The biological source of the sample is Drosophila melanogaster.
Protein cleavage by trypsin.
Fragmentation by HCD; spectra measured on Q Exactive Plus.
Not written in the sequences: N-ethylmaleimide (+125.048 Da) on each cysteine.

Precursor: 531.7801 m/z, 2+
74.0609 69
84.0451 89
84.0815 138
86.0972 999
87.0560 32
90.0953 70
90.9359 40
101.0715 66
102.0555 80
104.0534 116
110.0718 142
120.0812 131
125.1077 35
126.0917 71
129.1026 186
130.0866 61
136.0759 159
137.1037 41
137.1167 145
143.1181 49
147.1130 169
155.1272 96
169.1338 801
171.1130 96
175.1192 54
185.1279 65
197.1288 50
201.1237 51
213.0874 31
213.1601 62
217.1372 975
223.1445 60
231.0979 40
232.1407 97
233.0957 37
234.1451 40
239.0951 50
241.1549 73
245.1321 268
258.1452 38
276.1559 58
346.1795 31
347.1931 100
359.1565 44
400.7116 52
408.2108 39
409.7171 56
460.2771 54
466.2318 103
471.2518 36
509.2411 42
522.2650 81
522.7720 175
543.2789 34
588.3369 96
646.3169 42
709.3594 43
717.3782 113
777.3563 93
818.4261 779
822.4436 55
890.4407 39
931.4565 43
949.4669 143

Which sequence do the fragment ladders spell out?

A neutral mass of 1061.546 Da follows from the precursor at m/z 531.7801 with charge 2+.

y series, read from the C-terminus, starting from water plus a proton (19.018):
y1 147.1130: +128.0952 = K
y2 276.1559: +129.0429 = E
y3 347.1931: +71.0372 = A
y4 460.2771: +113.0840 = L/I
y5 588.3369: +128.0598 = Q
y6 717.3782: +129.0413 = E
y7 818.4261: +101.0479 = T
y8 949.4669: +131.0408 = M
How far from the last y ion to MH+? 113.09 = L/I

In the b series, reading runs from the N-terminus and begins at a proton (1.007):
b2 245.1321: +244.1248 = a gap (could be F + P, or L/I + M, in either order)
b3 346.1795: +101.0474 = T

The matched peptide reads LMTEQLAEK and has a calculated mass of 1061.543 Da. Telling L from I takes more than these masses.

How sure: 0.99
Annotation: y1 at 147.1130; y2 at 276.1559; y3 at 347.1931; y4 at 460.2771; y5 at 588.3369; y6 at 717.3782; y7 at 818.4261; y7^2+ at 409.7171; y8 at 949.4669; b2 at 245.1321; b3 at 346.1795; y1-H2O at 129.1026; y1-NH3 at 130.0866; y2-H2O at 258.1452; y7-H2O^2+ at 400.7116; y8-H2O at 931.4565; y8-H2O^2+ at 466.2318; a2 at 217.1372; parent-H2O^2+ at 522.7720; int. LA at 185.1279; int. TE-H2O at 213.0874; int. TE at 231.0979; int. MT at 233.0957; int. TEQ at 359.1565; imm T at 74.0609; imm E-H2O at 84.0451; imm K-NH3 at 84.0815; imm L/I at 86.0972; imm Q at 101.0715; imm E at 102.0555; imm M at 104.0534